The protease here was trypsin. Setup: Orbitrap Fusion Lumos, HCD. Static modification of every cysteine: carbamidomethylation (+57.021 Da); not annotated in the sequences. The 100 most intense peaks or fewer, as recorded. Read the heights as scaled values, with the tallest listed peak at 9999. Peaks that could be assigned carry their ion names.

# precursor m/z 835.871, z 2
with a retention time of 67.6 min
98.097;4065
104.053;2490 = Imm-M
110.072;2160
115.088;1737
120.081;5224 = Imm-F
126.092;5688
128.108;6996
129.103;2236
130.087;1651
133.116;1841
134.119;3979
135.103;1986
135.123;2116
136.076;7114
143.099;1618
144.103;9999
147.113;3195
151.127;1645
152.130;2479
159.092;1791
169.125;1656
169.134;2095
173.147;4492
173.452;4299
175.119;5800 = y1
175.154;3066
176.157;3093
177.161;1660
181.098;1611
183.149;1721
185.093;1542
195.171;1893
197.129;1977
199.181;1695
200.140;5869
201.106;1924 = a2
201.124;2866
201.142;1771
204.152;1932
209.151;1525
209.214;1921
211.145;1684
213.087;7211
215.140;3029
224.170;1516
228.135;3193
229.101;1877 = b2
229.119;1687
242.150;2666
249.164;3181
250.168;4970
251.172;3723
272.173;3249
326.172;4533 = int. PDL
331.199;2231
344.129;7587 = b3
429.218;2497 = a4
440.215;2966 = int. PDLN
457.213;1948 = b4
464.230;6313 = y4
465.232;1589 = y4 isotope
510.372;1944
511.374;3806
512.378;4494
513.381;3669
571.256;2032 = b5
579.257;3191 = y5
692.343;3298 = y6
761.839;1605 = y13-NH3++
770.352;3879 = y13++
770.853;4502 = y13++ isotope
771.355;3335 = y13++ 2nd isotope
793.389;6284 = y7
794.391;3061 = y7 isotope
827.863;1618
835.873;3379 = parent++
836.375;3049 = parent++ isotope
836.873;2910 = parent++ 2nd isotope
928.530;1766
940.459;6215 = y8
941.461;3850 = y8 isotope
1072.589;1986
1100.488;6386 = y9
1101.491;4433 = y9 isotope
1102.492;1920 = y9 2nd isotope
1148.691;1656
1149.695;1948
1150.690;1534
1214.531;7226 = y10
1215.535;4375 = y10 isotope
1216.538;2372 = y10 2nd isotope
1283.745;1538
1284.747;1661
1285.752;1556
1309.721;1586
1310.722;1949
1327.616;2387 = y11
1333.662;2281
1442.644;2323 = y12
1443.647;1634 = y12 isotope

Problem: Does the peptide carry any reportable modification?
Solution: None to report.

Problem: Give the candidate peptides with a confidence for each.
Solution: MPDLNCFTLDSAMR (confidence 90%)